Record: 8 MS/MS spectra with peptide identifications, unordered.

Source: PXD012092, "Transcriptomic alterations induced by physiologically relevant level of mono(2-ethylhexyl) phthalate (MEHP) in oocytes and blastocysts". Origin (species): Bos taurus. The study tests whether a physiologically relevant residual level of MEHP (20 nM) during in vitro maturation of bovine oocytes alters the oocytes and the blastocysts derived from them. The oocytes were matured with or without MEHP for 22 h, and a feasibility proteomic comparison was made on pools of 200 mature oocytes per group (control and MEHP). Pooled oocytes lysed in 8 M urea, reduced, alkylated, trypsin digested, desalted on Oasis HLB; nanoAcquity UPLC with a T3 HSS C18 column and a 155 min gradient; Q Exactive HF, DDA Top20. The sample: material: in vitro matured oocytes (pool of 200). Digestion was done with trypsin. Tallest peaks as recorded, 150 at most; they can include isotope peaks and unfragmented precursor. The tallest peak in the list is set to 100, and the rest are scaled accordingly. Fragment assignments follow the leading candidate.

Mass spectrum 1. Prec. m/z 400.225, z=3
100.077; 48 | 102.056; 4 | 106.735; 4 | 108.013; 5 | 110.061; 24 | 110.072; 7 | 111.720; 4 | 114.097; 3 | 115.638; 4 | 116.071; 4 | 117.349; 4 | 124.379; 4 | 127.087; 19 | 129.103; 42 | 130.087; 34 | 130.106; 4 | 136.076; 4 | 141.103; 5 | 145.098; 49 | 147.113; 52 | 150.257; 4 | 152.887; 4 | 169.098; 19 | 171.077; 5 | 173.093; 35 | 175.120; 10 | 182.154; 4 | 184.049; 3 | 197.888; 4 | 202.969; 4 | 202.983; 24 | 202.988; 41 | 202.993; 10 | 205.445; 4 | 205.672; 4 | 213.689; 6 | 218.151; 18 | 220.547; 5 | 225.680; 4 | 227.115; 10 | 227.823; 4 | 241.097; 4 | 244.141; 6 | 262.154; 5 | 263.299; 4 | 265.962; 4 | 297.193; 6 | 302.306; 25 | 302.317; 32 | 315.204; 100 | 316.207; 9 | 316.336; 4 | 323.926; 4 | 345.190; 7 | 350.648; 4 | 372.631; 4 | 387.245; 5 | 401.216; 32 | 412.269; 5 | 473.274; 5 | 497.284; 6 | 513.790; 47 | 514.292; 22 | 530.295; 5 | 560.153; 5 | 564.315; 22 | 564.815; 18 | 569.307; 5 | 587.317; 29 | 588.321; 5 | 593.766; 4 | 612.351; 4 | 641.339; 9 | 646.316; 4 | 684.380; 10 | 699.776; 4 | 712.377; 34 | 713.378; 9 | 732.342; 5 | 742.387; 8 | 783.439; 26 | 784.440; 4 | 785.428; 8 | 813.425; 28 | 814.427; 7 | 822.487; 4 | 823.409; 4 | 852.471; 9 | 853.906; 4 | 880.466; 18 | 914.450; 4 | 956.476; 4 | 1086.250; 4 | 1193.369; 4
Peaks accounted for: 147.113 y1 +K; 218.151 y2 +A; 315.204 y3 +P; 473.274 y5 +SA; 530.295 y6 +G; 587.317 y7 +G; 783.439 y9 +PV; 513.790 y11(2+) +SR; 564.315 y12(2+) +T; 173.093 b2 +AT; 612.351 b6; 813.425 b9 +GGS; 129.103 y1-H2O; 130.087 y1-NH3; 297.193 y3-H2O; 569.307 y7-H2O; 145.098 a2; 785.428 a9; 141.103 int. AP-CO; 169.098 int. AP; 244.141 int. SR; 345.190 int. TSR; 130.106 y1-H2O iso1; 316.207 y3 iso1; 514.292 y11(2+) iso1; 564.815 y12(2+) iso1; 588.321 y7 iso1; 784.440 y9 iso1; 814.427 b9 iso1
Peptide matches:
1. ATSRPVGGSAPAK (prob. 99%)
Modified residues: none
Calculated mass: 1197.6466 Da
From protein: Cytoskeleton-associated protein 5 (CKAP5, A0AAA9T894)
Observed mass: 1197.653 Da

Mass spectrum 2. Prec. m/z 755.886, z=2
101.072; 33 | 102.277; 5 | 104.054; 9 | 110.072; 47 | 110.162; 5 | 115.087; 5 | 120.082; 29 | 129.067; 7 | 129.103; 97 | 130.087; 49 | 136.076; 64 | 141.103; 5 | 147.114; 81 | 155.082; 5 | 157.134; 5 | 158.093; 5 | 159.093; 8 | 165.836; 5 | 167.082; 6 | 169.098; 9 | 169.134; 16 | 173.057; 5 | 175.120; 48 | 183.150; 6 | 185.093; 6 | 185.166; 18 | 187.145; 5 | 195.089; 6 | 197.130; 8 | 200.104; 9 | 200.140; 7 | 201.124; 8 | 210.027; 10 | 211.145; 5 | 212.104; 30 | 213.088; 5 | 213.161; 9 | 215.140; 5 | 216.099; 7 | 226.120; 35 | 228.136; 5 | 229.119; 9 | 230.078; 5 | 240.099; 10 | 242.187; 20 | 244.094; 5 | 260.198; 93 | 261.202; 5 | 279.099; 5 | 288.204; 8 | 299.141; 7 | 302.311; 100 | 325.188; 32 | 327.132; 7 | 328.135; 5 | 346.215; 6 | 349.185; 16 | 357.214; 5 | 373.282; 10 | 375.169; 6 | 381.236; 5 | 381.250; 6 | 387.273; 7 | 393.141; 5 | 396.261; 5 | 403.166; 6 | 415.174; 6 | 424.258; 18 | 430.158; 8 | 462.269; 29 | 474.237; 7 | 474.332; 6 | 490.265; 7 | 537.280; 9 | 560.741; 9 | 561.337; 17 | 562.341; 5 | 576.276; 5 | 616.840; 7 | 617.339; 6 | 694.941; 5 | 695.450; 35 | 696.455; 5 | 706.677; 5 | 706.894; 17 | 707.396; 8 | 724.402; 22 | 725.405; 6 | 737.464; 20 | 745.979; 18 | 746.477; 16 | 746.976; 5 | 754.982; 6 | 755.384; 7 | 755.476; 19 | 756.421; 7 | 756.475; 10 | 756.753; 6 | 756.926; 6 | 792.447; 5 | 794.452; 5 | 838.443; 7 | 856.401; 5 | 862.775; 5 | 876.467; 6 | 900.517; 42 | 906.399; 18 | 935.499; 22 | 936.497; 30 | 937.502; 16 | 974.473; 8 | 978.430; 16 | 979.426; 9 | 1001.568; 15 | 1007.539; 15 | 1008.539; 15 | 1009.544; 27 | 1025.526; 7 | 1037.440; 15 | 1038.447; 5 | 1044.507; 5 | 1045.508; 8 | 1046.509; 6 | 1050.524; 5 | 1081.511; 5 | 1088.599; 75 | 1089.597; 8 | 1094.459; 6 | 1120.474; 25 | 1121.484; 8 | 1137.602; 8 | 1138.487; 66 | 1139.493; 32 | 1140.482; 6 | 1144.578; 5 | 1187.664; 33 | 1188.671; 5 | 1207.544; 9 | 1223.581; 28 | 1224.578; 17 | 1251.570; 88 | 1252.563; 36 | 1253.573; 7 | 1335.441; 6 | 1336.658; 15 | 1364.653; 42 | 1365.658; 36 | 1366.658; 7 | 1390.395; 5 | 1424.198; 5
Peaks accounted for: 147.114 y1 +K; 260.198 y2 +L; 373.282 y3 +I; 474.332 y4 +T; 616.840 y10(2+); 279.099 b2 +YD; 393.141 b3 +N; 906.399 b7; 1037.440 b8 +M; 1138.487 b9 +T; 1251.570 b10 +I; 1364.653 b11 +L; 129.103 y1-H2O; 130.087 y1-NH3; 242.187 y2-H2O; 1120.474 b9-H2O; 560.741 b9-H2O(2+); 1223.581 a10; 1336.658 a11; 104.054 imm M; 136.076 imm Y; 261.202 y2 iso1; 617.339 y10(2+) iso1; 1038.447 b8 iso1; 1121.484 b9-H2O iso1; 1139.493 b9 iso1; 1224.578 a10 iso1; 1252.563 b10 iso1; 1253.573 b10 iso2; 1365.658 b11 iso1; 1366.658 b11 iso2
Peptide matches:
1. YDNLRDEMTILK (prob. 99%)
Modified residues: none
Calculated mass: 1509.7497 Da
From protein: Unconventional myosin-Vb (MYO5B, A0A3Q1MKF2)
Observed mass: 1509.757 Da

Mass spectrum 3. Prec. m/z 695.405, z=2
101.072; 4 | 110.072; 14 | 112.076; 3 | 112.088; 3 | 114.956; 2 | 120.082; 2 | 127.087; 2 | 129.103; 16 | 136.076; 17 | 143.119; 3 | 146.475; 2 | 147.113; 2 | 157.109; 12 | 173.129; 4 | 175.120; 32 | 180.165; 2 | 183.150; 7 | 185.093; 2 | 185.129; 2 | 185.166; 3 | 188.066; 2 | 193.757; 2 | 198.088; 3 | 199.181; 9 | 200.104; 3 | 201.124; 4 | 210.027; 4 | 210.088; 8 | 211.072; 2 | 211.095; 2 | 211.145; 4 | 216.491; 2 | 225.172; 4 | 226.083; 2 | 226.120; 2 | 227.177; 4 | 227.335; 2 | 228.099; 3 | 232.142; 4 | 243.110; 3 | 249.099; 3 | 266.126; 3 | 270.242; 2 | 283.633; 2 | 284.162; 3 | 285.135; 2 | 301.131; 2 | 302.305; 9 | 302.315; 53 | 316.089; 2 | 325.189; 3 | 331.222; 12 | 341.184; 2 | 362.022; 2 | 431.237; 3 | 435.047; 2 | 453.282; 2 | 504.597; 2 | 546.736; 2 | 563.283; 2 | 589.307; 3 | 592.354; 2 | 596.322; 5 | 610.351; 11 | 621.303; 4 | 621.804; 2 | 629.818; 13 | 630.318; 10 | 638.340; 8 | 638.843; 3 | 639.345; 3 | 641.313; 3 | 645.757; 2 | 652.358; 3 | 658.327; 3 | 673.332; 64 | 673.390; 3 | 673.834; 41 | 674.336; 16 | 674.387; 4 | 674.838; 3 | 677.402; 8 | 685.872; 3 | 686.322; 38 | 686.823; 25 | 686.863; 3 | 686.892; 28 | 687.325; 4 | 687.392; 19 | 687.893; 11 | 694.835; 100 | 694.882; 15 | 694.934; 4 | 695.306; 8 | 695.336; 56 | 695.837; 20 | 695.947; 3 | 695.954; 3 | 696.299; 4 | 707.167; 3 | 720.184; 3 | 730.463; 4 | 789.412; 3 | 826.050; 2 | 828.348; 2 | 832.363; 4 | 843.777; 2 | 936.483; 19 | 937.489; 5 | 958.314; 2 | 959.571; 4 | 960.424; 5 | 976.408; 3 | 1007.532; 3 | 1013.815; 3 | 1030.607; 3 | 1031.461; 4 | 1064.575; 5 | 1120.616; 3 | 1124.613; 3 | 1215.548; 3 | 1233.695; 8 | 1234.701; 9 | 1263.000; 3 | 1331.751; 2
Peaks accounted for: 175.120 y1 +R; 232.142 y2 +G; 431.237 y4 +AQ; 1007.532 y9; 1120.616 y10 +L; 1233.695 y11 +L; 730.463 b6; 959.571 b8 +TQ; 1030.607 b9 +A; 157.109 y1-H2O; 686.892 prec-NH3(2+); 101.072 imm Q; 112.088 imm R-NH3; 136.076 imm Y; 687.392 prec-NH3(2+) iso1; 687.893 prec-NH3(2+) iso2; 1234.701 y11 iso1
Peptide matches:
1. RLLAYLTQAQGR (prob. 99%)
Modified residues: none
Calculated mass: 1388.7888 Da
From protein: Cyclin-G1 (CCNI2, E1BC90)
Observed mass: 1388.795 Da

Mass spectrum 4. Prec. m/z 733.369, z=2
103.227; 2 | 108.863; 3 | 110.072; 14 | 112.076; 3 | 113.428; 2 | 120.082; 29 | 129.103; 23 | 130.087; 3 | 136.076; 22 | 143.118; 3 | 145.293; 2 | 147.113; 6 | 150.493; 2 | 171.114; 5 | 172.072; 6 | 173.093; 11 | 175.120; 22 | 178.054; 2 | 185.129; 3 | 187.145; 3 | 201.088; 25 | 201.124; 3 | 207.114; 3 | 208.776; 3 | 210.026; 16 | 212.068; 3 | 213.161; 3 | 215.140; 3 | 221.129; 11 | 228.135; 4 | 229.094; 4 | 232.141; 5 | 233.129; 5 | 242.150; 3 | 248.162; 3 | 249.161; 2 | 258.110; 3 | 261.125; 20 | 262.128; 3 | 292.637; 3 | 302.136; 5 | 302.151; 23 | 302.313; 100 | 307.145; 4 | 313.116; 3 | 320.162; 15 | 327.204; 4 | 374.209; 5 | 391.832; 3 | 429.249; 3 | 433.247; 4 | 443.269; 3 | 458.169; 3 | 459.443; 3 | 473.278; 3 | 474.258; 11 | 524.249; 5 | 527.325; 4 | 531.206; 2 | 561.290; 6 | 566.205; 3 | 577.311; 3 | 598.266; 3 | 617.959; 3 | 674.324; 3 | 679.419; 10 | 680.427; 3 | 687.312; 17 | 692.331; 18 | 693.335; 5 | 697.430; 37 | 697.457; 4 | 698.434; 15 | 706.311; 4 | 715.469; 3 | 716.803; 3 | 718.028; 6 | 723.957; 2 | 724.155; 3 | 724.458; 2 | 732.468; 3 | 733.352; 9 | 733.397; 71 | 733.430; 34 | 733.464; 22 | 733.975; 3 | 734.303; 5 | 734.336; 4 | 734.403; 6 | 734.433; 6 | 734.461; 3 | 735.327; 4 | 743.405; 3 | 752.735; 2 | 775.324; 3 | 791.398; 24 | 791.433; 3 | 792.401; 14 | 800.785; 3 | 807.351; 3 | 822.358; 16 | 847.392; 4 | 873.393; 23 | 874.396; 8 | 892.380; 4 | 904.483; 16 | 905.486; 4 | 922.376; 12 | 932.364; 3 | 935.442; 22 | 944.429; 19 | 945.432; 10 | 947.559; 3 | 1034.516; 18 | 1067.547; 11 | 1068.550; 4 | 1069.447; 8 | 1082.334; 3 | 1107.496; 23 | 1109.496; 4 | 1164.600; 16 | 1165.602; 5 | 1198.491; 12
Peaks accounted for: 147.113 y1 +K; 248.162 y2 +T; 474.258 y4 +PE; 561.290 y5 +S; 692.331 y6 +M; 791.398 y7 +V; 904.483 y8 +I; 1067.547 y9 +Y; 1164.600 y10 +P; 201.088 b2 +AE; 302.136 b3 +T; 129.103 y1-H2O; 130.087 y1-NH3; 674.324 y6-H2O; 173.093 a2; 374.209 int. PYI; 473.278 int. PYIV; 136.076 imm Y; 693.335 y6 iso1; 792.401 y7 iso1; 905.486 y8 iso1; 1068.550 y9 iso1; 1165.602 y10 iso1
Peptide matches:
1. AETPYIVMSPETK (prob. 99%)
Modified residues: none
Calculated mass: 1464.7170 Da
From protein: Cartilage intermediate layer protein (CILP, A0AAA9TBD5)
Observed mass: 1464.723 Da

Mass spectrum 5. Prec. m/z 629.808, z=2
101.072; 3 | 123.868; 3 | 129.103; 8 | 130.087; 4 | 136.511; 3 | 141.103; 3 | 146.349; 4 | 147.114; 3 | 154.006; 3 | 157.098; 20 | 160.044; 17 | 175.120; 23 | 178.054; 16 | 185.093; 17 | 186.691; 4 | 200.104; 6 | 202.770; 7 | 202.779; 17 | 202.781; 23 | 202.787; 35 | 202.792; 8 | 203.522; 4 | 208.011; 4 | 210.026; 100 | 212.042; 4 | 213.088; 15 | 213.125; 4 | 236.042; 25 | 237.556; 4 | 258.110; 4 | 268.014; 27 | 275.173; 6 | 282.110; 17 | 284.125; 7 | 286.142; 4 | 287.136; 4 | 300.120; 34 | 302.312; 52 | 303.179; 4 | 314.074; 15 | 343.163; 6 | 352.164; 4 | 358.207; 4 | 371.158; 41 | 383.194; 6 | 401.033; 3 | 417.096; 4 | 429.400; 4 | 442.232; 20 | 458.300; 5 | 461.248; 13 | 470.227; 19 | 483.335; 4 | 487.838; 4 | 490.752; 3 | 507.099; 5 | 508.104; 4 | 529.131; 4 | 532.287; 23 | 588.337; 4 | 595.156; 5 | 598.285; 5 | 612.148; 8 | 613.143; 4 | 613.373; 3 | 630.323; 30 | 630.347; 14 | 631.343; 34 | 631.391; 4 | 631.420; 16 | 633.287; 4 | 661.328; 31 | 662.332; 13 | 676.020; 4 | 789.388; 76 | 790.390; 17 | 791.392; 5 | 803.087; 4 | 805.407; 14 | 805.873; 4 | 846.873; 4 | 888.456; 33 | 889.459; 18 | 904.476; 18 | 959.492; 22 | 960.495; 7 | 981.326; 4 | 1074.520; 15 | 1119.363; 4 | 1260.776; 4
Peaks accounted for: 175.120 y1 +R; 303.179 y2 +Q; 461.248 y4 +GT; 532.287 y5 +A; 661.328 y6 +E; 789.388 y7 +Q; 888.456 y8 +V; 959.492 y9 +A; 1074.520 y10 +D; 185.093 b2 +SP; 300.120 b3 +D; 371.158 b4 +A; 470.227 b5 +V; 598.285 b6 +Q; 282.110 b3-H2O; 157.098 a2; 343.163 a4; 442.232 a5; 258.110 int. EAG; 284.125 int. PDA; 286.142 int. DAV; 287.136 int. GTQ; 383.194 int. PDAV; 101.072 imm Q; 662.332 y6 iso1; 790.390 y7 iso1; 791.392 y7 iso2; 889.459 y8 iso1; 960.495 y9 iso1
Peptide matches:
1. SPDAVQEAGTQR (prob. 99%)
Modified residues: none
Calculated mass: 1257.5949 Da
From protein: KH domain containing 3 like, subcortical maternal complex member (KHDC3L, E1BPE9)
Observed mass: 1257.601 Da

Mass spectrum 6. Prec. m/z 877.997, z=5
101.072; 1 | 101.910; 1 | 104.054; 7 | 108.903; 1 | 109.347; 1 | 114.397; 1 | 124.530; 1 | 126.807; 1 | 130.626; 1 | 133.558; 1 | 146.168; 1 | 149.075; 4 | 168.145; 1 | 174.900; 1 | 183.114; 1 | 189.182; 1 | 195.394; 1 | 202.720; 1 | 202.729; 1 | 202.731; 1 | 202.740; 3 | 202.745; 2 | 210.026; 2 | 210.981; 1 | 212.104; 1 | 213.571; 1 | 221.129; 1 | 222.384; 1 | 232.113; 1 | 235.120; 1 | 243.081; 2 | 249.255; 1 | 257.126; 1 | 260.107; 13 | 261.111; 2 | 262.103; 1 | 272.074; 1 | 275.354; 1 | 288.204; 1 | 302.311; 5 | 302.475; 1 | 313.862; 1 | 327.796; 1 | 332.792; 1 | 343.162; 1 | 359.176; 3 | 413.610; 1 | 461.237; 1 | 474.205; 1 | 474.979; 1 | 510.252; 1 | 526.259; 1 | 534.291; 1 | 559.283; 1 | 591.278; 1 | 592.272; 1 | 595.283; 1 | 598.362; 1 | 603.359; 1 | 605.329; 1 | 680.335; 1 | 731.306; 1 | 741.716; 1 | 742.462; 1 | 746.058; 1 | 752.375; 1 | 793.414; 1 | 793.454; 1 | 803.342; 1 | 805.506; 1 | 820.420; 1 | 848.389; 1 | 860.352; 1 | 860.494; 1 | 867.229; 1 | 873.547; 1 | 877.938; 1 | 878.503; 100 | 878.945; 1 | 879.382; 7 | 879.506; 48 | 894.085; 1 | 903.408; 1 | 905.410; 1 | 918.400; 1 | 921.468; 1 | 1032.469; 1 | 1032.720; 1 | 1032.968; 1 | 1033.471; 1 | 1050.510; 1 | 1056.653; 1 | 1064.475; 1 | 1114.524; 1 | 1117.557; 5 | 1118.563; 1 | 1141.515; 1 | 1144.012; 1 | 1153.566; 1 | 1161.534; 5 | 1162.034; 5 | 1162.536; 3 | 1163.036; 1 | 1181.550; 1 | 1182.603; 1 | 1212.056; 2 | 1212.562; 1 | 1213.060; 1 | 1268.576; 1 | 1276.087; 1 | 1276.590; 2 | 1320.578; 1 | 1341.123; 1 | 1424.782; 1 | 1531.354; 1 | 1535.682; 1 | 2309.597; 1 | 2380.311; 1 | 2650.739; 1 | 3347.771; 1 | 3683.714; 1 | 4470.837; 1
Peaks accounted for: 534.291 y5; 605.329 y6 +A; 820.420 y8 +SQ; 921.468 y9 +T; 461.237 y9(2+); 1050.510 y10 +E; 1181.550 y11 +M; 591.278 y11(2+); 1161.534 y21(2+); 1212.056 y22(2+) +T; 1276.087 y23(2+) +Q; 260.107 b2 +MQ; 359.176 b3 +V; 474.205 b4 +D; 731.306 b6 +QE; 860.352 b7 +E; 918.400 b15(2+); 243.081 b2-NH3; 232.113 a2; 235.120 int. PH; 257.126 int. QQ; 343.162 int. QVD; 592.272 int. PHVEE; 101.072 imm Q; 104.054 imm M; 261.111 b2 iso1; 1162.034 y21(2+) iso1; 1162.536 y21(2+) iso2; 1163.036 y21(2+) iso3; 1212.562 y22(2+) iso1; 1213.060 y22(2+) iso2
Peptide matches:
1. MQVDQEEPHVEEQQQQTPAENRVESEEMETSQAGSKDK (prob. 90%)
Modified residues: none
Calculated mass: 4384.9296 Da
From protein: Heat shock 70 kDa protein 4 (HSPA4, E1BBY7)
Observed mass: 4384.949 Da

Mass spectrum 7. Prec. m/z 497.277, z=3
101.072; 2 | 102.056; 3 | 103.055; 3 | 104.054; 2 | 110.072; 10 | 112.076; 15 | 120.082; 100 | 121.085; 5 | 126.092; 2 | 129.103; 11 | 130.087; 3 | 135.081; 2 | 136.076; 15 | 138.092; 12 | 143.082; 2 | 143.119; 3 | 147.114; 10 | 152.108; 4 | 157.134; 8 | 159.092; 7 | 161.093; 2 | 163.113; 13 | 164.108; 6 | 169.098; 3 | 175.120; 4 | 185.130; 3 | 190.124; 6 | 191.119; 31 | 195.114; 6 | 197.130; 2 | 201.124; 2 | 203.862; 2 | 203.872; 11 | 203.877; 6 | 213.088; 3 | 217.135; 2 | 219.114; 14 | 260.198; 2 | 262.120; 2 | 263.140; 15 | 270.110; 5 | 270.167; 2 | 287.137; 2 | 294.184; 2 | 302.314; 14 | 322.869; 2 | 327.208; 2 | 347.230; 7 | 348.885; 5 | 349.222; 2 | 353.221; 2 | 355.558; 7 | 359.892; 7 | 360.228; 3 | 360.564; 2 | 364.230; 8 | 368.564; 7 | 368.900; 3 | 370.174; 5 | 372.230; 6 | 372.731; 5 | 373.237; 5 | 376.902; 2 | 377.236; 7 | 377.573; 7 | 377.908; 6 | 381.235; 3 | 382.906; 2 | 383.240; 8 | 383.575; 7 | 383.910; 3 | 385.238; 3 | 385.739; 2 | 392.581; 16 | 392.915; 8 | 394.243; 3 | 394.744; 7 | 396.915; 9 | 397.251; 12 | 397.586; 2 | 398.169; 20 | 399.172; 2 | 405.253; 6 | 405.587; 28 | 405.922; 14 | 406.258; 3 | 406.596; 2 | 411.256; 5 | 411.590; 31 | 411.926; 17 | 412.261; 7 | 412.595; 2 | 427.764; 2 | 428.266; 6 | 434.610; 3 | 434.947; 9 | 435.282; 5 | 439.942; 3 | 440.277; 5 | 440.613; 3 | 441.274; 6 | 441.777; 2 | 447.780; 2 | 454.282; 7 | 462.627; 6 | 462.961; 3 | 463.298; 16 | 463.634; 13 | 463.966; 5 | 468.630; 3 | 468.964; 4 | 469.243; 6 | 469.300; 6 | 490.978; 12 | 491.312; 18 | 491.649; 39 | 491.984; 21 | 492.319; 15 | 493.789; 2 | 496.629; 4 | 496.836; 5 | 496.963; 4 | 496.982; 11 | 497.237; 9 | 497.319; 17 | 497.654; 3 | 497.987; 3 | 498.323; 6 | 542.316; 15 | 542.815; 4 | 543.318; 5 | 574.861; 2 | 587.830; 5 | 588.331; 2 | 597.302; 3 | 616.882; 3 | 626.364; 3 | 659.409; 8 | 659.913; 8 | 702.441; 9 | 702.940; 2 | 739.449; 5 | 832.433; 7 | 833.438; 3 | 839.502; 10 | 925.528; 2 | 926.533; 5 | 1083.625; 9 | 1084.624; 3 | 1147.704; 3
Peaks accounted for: 147.114 y1 +K; 260.198 y2 +L; 347.230 y3 +S; 702.441 y6 +EII; 839.502 y7 +H; 493.789 y8(2+) +F; 1083.625 y9 +P; 542.316 y9(2+); 219.114 b2 +FA; 129.103 y1-H2O; 130.087 y1-NH3; 191.119 a2; 102.056 imm E; 110.072 imm H; 120.082 imm F; 121.085 imm F iso1; 542.815 y9(2+) iso1; 543.318 y9(2+) iso2; 1084.624 y9 iso1
Peptide matches:
1. FASTPFHEIISLK (prob. 99%)
Modified residues: none
Calculated mass: 1488.7977 Da
From protein: Mitotic checkpoint serine/threonine-protein kinase BUB1 beta (BUB1B, F1MWP1)
Observed mass: 1488.809 Da

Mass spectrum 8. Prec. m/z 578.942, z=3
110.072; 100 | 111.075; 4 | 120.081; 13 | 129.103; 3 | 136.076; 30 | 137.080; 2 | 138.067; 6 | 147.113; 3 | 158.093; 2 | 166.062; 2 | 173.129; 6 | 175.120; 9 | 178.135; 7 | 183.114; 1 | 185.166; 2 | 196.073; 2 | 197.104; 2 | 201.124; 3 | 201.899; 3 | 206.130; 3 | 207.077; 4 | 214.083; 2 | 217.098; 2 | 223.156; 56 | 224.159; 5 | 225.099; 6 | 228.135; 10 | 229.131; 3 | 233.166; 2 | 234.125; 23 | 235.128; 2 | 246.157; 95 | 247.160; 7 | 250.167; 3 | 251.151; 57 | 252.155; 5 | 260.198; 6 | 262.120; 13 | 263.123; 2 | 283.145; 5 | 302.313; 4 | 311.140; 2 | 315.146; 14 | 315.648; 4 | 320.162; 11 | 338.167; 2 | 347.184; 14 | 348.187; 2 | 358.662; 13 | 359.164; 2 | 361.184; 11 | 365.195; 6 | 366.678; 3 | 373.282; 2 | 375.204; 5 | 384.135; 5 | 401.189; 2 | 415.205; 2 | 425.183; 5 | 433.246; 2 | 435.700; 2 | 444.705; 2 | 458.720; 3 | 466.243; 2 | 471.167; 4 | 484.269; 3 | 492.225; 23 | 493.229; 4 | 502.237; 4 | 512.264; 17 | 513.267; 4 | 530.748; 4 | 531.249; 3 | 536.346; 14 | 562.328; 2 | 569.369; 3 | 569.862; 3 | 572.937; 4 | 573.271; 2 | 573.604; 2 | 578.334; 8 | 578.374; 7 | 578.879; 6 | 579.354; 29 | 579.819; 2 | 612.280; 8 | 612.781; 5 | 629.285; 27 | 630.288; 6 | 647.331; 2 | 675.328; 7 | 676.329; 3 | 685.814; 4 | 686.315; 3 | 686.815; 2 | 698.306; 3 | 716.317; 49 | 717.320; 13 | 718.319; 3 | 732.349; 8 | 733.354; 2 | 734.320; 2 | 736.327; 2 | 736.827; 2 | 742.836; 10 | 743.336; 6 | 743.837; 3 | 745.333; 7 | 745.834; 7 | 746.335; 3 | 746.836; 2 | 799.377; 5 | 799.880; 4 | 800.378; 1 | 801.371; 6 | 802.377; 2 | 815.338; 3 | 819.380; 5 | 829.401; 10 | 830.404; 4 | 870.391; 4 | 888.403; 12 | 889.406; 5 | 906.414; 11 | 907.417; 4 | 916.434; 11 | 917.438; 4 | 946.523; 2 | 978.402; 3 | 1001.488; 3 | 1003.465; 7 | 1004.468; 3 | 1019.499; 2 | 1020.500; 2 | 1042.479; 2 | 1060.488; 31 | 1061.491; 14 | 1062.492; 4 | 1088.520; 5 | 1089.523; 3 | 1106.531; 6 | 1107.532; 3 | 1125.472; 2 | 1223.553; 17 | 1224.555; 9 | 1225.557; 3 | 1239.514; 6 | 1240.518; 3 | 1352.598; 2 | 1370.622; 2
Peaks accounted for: 175.120 y1 +R; 246.157 y2 +A; 361.184 y3 +D; 492.225 y4 +M; 629.285 y5 +H; 315.146 y5(2+); 716.317 y6 +S; 358.662 y6(2+); 829.401 y7 +L; 415.205 y7(2+); 916.434 y8 +S; 458.720 y8(2+); 1003.465 y9 +S; 502.237 y9(2+); 1060.488 y10 +G; 530.748 y10(2+); 1223.553 y11 +Y; 612.280 y11(2+); 1370.622 y12 +F; 685.814 y12(2+); 742.836 y13(2+) +N; 799.377 y14(2+) +L; 251.151 b2 +HL; 365.195 b3 +N; 512.264 b4 +F; 675.328 b5 +Y; 338.167 b5(2+); 732.349 b6 +G; 366.678 b6(2+); 819.380 b7 +S; 906.414 b8 +S; 1019.499 b9 +L; 1106.531 b10 +S; 745.333 b13(2+) +HMD; 158.093 y1-NH3; 229.131 y2-NH3; 698.306 y6-H2O; 1042.479 y10-H2O; 734.320 y13-NH3(2+); 347.184 b3-H2O; 801.371 b7-H2O; 401.189 b7-H2O(2+); 888.403 b8-H2O; 444.705 b8-H2O(2+); 1001.488 b9-H2O; 1088.520 b10-H2O; 736.327 b13-H2O(2+); 223.156 a2; 484.269 a4; 647.331 a5; 572.937 prec-H2O(3+); 173.129 int. SL-CO; 183.114 int. SL-H2O; 197.104 int. SH-CO; 201.124 int. SL; 225.099 int. SH; 228.135 int. LN; 234.125 int. NF-CO; 262.120 int. NF; 283.145 int. FY-CO; 311.140 int. FY; 375.204 int. LNF; 384.135 int. HMD; 425.183 int. NFY; 471.167 int. SHMD; 110.072 imm H; 120.081 imm F; 136.076 imm Y; 111.075 imm H iso1; 137.080 imm Y iso1; 224.159 a2 iso1; 235.128 int. NF-CO iso1; 247.160 y2 iso1; 252.155 b2 iso1; 263.123 int. NF iso1; 315.648 y5(2+) iso1; 348.187 b3-H2O iso1; 359.164 y6(2+) iso1; 493.229 y4 iso1; 513.267 b4 iso1; 531.249 y10(2+) iso1; 573.271 prec-H2O(3+) iso1; 573.604 prec-H2O(3+) iso2; 612.781 y11(2+) iso1; 630.288 y5 iso1; 676.329 b5 iso1; 686.315 y12(2+) iso1; 686.815 y12(2+) iso2; 717.320 y6 iso1; 718.319 y6 iso2; 733.354 b6 iso1; 736.827 b13-H2O(2+) iso1; 743.336 y13(2+) iso1; 743.837 y13(2+) iso2; 745.834 b13(2+) iso1; 746.335 b13(2+) iso2; 746.836 b13(2+) iso3; 799.880 y14(2+) iso1; 800.378 y14(2+) iso2; 802.377 b7-H2O iso1; 830.404 y7 iso1; 889.406 b8-H2O iso1; 907.417 b8 iso1; 917.438 y8 iso1; 1004.468 y9 iso1; 1020.500 b9 iso1; 1061.491 y10 iso1; 1062.492 y10 iso2; 1089.523 b10-H2O iso1; 1107.532 b10 iso1; 1224.555 y11 iso1; 1225.557 y11 iso2
Peptide matches:
1. HLNFYGSSLSHMDAR (prob. 99%)
Modified residues: none
Calculated mass: 1733.7944 Da
From protein: NACHT, LRR and PYD domains-containing protein 9 (NLRP9, Q288C4)
Observed mass: 1733.804 Da